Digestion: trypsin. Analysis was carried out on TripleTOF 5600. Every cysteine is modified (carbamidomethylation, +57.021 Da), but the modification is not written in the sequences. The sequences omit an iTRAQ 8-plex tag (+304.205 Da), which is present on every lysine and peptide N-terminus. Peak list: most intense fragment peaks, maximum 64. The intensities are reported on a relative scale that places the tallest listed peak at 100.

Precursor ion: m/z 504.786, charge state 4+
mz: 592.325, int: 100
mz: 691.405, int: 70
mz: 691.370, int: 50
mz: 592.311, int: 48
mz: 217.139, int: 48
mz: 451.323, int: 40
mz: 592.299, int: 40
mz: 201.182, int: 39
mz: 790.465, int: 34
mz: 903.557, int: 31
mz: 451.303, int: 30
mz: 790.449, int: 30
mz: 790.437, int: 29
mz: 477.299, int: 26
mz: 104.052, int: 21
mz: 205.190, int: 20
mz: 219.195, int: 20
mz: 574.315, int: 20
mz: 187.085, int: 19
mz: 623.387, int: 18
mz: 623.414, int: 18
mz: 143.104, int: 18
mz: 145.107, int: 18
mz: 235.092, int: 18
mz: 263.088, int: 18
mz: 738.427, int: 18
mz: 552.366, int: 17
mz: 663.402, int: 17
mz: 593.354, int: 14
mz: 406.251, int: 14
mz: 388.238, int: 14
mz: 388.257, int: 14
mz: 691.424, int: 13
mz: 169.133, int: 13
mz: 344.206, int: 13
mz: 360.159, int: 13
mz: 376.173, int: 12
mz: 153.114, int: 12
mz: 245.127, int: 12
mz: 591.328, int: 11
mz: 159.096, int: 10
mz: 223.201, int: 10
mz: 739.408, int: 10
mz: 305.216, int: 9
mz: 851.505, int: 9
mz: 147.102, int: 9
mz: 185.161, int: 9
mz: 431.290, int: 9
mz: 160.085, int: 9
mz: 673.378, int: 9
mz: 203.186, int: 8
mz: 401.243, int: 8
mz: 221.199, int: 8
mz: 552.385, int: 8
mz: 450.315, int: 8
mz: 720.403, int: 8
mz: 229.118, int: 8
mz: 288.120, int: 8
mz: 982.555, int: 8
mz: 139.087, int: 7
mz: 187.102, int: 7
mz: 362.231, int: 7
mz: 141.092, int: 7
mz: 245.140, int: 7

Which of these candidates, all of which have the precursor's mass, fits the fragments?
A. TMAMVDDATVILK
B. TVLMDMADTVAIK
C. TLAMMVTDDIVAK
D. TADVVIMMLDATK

D (TADVVIMMLDATK). Matches among the b and y ions: 1 for A, 1 for B, 1 for C and 11 for D.

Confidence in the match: confident
Interpreted peaks: 451.323: y1, 552.366: y2, 623.414: y3, 738.427: y4, 851.505: y5, 982.555: y6, 477.299: b2, 592.325: b3, 691.405: b4, 790.465: b5, 903.557: b6, 574.315: b3-H2O, 673.378: b4-H2O, 663.402: a4, 288.120: int. DAT, 360.159: int. MLD, 376.173: int. IMM, 104.052: immonium M, 305.216: tag ion